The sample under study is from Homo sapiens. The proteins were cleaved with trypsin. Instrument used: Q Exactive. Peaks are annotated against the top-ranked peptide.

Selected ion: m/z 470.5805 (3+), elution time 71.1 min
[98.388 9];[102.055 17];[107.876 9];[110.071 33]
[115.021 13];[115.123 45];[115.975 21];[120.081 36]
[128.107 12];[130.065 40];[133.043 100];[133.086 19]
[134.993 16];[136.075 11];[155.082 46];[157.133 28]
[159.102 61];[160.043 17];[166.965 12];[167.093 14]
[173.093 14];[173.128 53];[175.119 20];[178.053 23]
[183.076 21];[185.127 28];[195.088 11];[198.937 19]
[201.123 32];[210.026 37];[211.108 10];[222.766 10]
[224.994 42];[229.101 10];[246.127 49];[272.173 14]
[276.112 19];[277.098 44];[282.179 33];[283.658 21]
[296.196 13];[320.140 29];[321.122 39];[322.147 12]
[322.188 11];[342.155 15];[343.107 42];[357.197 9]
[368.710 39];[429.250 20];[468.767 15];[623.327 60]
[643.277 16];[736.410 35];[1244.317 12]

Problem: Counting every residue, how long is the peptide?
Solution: The peptide has 12 residues.

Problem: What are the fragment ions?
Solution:
| m/z | ion |
|---|---|
| 102.055 | a1 |
| 110.071 | Imm-H |
| 120.081 | Imm-F |
| 133.043 | Imm-C(cam) |
| 173.093 | a2 |
| 183.076 | b2-H2O |
| 185.127 | y1 |
| 282.179 | y2 |
| 283.658 | y4^2 |
| 342.155 | internal-GHF |
| 343.107 | b3-H2O |
| 368.710 | y6^2 |
| 429.250 | y3 |
| 468.767 | y8^2 |
| 623.327 | y5 |
| 736.410 | y6 |

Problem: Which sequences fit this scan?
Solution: EAC[Carbamidomethyl]LSILGHFPR[Label:13C(6)15N(4)]
Posterior probability: 0.99